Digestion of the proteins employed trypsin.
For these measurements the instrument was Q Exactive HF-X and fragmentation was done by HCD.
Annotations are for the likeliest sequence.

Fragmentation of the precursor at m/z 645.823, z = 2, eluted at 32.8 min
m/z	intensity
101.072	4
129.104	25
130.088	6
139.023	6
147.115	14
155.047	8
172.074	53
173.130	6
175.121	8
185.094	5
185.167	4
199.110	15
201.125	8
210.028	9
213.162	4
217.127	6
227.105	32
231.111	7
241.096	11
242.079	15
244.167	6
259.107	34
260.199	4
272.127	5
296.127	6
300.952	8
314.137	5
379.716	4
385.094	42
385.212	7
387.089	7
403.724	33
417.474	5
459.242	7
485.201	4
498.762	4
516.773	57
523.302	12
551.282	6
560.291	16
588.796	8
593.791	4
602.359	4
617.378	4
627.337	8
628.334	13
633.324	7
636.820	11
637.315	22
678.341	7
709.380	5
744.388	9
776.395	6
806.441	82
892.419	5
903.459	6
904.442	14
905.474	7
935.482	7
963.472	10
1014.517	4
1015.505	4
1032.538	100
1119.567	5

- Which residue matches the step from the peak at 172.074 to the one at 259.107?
  Difference 87.033, in line with serine (S) (residue mass 87.032).

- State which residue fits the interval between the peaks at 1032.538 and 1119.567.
  The match is serine (S): gap 87.029, residue mass 87.032.

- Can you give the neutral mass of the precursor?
  Taking the proton mass 1.00728 off the m/z and then multiplying by 2 gives 1289.631 Da.

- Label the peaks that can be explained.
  [(129.10, "y1-18"), (130.09, "y1-17"), (147.12, "y1"), (155.05, "b2-17"), (172.07, "b2"), (185.09, "internal-SP"), (199.11, "internal-PE-28"), (227.11, "internal-PE"), (231.11, "a3"), (241.10, "b3-18"), (242.08, "b3-17"), (259.11, "b3"), (296.13, "internal-SPE-18"), (314.14, "internal-SPE"), (403.72, "y6^2"), (459.24, "y7-18^2"), (485.20, "b5"), (516.77, "y8^2"), (523.30, "y4"), (551.28, "y9-18^2"), (560.29, "y9^2"), (588.80, "y10^2"), (636.82, "parent-18^2"), (637.32, "parent-17^2"), (709.38, "y5"), (806.44, "y6"), (935.48, "y7"), (1014.52, "y8-18"), (1015.51, "y8-17"), (1032.54, "y8"), (1119.57, "y9")]

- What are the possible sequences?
  NGSPEPWGYRK (confidence 99%)

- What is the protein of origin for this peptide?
  acetyl-CoA carboxytransferase (KII88_02090, A0AB35FXM2, Leuconostoc gelidum), residues 86 to 96; number of other genes with the same peptide: 1.

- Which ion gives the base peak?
  m/z 1032.538, ion y8, the last 8 residues (PEPWGYRK), charge 1+.

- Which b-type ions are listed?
  b2, b3 and b5.

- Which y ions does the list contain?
  y1, y4, y5, y6, y7, y8, y9 and y10.